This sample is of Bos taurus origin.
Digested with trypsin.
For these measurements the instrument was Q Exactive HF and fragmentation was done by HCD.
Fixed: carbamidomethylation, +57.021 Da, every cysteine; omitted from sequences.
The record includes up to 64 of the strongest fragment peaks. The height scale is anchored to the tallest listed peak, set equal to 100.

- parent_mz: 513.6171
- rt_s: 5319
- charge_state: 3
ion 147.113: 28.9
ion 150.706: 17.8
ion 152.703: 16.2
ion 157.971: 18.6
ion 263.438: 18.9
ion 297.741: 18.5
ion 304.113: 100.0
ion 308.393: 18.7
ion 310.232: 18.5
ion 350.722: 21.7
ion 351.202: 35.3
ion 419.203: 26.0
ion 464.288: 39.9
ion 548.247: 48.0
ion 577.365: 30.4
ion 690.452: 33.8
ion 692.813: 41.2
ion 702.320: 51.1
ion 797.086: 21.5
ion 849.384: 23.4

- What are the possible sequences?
  1. RFDEPGFILIGFK, 99%

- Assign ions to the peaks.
  147.11 y1, 351.20 y3, 464.29 y4, 577.37 y5, 690.45 y6, 419.20 b3, 548.25 b4, 702.32 b6, 849.38 b7

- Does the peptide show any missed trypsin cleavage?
  After R1; 1 in total.

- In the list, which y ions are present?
  y1, y3, y4, y5 and y6.